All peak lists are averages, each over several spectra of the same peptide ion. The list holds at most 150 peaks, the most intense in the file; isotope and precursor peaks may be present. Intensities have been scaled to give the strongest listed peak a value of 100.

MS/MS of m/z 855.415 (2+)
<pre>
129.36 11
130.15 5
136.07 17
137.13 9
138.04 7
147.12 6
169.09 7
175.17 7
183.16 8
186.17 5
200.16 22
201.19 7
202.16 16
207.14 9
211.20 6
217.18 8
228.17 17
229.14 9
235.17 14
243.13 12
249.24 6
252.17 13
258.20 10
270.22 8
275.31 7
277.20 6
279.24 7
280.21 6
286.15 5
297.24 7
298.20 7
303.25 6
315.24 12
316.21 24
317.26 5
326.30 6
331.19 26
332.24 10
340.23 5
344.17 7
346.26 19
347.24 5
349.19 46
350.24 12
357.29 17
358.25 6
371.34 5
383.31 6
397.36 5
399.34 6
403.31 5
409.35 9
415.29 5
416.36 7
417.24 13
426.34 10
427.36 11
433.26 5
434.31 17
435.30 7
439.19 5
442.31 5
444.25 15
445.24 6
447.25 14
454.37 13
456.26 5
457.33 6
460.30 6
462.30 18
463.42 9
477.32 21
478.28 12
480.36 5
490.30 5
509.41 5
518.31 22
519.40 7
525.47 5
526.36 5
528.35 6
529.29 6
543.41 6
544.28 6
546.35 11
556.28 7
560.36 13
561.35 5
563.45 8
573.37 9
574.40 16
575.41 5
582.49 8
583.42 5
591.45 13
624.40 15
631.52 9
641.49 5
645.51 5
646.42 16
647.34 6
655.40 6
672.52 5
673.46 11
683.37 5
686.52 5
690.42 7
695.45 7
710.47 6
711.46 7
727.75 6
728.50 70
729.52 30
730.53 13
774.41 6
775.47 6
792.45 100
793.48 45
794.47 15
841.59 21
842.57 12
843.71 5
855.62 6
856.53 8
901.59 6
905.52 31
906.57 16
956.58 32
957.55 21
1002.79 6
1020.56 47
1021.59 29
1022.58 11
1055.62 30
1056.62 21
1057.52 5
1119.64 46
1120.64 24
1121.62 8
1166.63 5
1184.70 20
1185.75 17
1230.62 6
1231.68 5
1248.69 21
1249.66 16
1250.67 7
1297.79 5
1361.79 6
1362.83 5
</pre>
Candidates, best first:
* FSNLEVDLPAM[Oxidation]MAQK (0.95)
Modifications: oxidation on M11 | Elemental formula: C74H120N18O24S2 | Explained intensity: 41%
Peak annotations: 147.12 y1, 207.14 a2, 217.18 b2-18, 235.17 b2, 258.20 y2-17, 275.31 y2, 331.19 b3-18, 346.26 y3, 349.19 b3, 350.24 b3 isotope, 434.31 a4, 444.25 b4-18, 460.30 y4-17, 462.30 b4, 477.32 y4, 560.36 y10^2+, 573.37 b5-18, 574.40 b5-17, 575.41 b5-17 isotope, 591.45 b5, 624.40 y5, 673.46 b6-17, 690.42 b6, 695.45 y6, 774.41 y7-18, 775.47 y7-17, 792.45 y7, 793.48 y7 isotope, 901.59 b8-17, 905.52 y8, 906.57 y8 isotope, 1020.56 y9, 1021.59 y9 isotope, 1119.64 y10, 1120.64 y10 isotope, 1230.62 y11-18, 1248.69 y11, 1249.66 y11 isotope, 1361.79 y12, 1362.83 y12 isotope

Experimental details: The sample under study is from Zea mays. The peptide ions were fragmented by HCD. Fragment masses are of low resolution, good to about 0.5 m/z.